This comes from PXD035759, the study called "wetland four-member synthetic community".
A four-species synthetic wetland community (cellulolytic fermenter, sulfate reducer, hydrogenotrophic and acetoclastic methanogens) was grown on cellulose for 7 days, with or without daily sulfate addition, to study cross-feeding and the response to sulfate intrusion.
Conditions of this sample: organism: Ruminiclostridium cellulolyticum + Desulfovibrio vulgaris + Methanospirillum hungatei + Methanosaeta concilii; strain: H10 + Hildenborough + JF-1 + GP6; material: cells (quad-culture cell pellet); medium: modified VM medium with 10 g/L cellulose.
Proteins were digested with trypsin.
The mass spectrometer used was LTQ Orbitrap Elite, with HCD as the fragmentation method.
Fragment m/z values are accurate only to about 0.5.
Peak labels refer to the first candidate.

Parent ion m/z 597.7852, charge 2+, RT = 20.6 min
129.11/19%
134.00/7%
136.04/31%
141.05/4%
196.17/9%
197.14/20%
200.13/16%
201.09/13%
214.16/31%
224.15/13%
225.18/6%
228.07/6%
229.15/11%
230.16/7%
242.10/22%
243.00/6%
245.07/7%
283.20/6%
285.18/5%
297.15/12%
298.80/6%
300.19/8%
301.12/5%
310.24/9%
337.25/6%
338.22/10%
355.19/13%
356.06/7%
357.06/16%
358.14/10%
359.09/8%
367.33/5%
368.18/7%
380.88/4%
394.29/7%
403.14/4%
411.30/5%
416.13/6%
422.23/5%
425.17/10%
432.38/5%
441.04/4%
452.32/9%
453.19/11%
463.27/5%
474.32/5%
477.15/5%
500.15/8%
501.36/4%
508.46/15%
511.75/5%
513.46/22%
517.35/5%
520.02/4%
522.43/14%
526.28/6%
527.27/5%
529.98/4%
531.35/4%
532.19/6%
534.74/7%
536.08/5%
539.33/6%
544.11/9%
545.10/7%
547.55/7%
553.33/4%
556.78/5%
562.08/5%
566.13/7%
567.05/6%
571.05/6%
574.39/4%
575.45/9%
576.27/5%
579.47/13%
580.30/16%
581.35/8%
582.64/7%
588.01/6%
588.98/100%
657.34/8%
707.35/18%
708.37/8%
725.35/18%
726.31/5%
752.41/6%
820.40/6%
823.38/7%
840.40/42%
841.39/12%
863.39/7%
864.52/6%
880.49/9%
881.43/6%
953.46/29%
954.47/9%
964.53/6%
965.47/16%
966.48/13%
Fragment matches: 134.00 y1 +D; 297.15 y2 +Y; 425.17 y3 +K; 539.33 y4 +N; 725.35 y6 +EG; 840.40 y7 +D; 953.46 y8 +I; 242.10 b2 +QL; 355.19 b3 +I; 707.35 y6-H2O; 823.38 y7-NH3; 224.15 b2-H2O; 337.25 b3-H2O; 338.22 b3-NH3; 452.32 b4-H2O; 453.19 b4-NH3; 752.41 b7-H2O; 880.49 b8-H2O; 214.16 a2; 588.98 precursor-H2O(2+); 136.04 immonium Y; 726.31 y6 isotope; 841.39 y7 isotope; 954.47 y8 isotope
Top candidate: QLIDEGNKYD
ID confidence: very high
Other candidates: none
Elemental formula: C51H79N13O20 | Calculated mass: 1193.5564 Da | Precursor error: -0.5 ppm | Cleavages seen: 7 of 9 | Order not shown by the fragments: Q1-L2, E5-G6